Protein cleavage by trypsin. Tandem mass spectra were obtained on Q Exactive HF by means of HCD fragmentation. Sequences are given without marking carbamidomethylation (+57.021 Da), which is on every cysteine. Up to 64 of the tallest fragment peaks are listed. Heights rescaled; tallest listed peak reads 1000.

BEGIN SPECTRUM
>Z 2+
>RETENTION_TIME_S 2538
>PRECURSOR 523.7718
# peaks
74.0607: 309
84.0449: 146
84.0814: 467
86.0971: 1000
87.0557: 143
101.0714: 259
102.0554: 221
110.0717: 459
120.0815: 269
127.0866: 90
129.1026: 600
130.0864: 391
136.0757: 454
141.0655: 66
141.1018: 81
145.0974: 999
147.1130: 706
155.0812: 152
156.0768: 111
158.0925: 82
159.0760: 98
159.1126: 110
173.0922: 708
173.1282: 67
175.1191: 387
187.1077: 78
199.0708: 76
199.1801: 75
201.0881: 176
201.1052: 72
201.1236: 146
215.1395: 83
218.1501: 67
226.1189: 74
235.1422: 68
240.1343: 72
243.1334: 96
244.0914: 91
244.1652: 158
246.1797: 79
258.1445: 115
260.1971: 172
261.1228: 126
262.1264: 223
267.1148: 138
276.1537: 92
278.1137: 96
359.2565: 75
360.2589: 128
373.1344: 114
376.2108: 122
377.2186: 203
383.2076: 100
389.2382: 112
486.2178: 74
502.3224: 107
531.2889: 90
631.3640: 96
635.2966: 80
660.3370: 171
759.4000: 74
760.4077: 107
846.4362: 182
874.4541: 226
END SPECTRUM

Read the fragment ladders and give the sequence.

The precursor at m/z 523.7718 with charge 2+ has a neutral mass of 1045.529 Da.

Stepping through the y ions from the C-terminus, beginning from water plus a proton (19.018):
y1 147.1130: +128.0952 = K
y2 276.1537: +129.0407 = E
y3 389.2382: +113.0845 = L/I
y4 502.3224: +113.0842 = L/I
y5 631.3640: +129.0416 = E
y6 760.4077: +129.0437 = E
y7 874.4541: +114.0464 = N
Beyond the last y ion, up to the whole peptide (MH+): 172.08 = possibly A + T

Partial sequence: <gap 172.08>NEELLEK. L stands for leucine or isoleucine, which have the same mass.

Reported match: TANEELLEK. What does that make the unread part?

TA accounts for the 172.08 gap (calc. 172.085).
Whole peptide: calculated 1045.529 Da, measured 1045.529.

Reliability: 0.99
Assignments:
74.0607	a1
84.0449	imm(E-H2O)
84.0814	imm(K-NH3)
86.0971	imm(L/I)
87.0557	imm(N)
102.0554	imm(E)
129.1026	y1-H2O
130.0864	y1-NH3
145.0974	a2
147.1130	y1
155.0812	b2-H2O
173.0922	b2
258.1445	y2-H2O
276.1537	y2
373.1344	internal-NEE
389.2382	y3
486.2178	internal-NEEL
502.3224	y4
631.3640	y5
760.4077	y6
874.4541	y7